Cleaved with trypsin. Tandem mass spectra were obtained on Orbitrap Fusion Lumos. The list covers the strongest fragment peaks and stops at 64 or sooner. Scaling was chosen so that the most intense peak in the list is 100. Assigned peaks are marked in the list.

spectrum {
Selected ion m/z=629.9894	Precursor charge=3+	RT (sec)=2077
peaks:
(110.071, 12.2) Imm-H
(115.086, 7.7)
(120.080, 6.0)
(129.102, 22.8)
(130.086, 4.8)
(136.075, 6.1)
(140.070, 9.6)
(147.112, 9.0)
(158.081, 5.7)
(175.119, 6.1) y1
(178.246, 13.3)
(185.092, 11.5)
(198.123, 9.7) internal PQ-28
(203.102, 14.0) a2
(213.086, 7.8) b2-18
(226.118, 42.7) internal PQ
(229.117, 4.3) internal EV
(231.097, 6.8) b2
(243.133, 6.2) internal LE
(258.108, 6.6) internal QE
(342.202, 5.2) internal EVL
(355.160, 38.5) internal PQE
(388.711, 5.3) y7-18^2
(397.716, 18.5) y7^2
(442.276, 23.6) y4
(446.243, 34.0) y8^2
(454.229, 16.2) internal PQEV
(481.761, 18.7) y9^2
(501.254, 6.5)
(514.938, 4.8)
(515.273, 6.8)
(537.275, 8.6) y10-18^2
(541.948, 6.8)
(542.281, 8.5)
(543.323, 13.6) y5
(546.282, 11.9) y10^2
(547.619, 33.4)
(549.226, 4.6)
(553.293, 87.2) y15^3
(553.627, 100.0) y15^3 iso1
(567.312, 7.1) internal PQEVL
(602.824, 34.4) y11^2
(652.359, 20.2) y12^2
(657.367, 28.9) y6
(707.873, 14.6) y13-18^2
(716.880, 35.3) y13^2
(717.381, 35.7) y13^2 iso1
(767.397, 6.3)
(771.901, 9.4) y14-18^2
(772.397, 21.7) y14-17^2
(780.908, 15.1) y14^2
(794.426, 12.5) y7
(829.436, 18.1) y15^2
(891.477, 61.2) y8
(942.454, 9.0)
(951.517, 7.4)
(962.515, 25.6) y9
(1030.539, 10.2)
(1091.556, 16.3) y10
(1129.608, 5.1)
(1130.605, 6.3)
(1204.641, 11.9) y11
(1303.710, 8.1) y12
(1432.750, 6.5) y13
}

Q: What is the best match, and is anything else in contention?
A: ETPQEVLEAPHNTPIGR (confident)